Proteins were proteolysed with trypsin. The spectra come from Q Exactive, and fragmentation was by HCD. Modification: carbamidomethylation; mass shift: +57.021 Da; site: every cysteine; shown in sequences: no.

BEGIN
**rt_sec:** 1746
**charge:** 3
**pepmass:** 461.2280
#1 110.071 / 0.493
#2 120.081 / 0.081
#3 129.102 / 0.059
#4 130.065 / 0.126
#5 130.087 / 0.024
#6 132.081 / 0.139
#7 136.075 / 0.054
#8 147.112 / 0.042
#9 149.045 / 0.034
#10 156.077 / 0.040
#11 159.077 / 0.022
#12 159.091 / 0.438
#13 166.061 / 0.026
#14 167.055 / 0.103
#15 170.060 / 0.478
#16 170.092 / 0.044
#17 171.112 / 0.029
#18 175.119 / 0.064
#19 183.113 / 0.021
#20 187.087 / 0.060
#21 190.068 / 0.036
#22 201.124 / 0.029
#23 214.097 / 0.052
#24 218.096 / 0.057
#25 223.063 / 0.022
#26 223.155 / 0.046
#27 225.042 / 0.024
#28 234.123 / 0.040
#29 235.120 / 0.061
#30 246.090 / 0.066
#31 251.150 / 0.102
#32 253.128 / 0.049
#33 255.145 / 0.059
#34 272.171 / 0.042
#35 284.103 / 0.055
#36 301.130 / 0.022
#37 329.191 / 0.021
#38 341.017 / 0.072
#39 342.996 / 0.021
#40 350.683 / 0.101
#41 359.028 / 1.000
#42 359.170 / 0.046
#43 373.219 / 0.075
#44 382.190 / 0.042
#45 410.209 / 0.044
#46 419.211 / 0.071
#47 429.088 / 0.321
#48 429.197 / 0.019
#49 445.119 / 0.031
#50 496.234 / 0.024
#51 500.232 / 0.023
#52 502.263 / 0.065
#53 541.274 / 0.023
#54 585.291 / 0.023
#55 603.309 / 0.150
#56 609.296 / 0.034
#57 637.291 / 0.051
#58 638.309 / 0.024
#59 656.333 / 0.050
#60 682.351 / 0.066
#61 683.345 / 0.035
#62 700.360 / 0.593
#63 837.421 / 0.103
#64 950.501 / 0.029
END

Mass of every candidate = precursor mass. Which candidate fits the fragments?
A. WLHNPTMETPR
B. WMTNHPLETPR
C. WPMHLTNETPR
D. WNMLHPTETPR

Answer D: WNMLHPTETPR. Ion types: b and y; matched: 4 for A, 4 for B, 4 for C and 12 for D.

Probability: 0.99
Peak assignments:
Imm-H 110.071
Imm-W 159.091
y1 175.119
internal NM-CO 218.096
internal LH-CO 223.155
internal HP 235.120
internal NM 246.090
internal LH 251.150
y2-NH3 255.145
y2 272.171
b2-NH3 284.103
b2 301.130
y6^2+ 350.683
y3 373.219
internal MLH 382.190
y7-H2O^2+ 410.209
y7^2+ 419.211
internal PTET 429.197
internal NMLH 496.234
y4 502.263
y9^2+ 541.274
y5-H2O 585.291
y5 603.309
y6-H2O 682.351
y6 700.360
y7 837.421
y8 950.501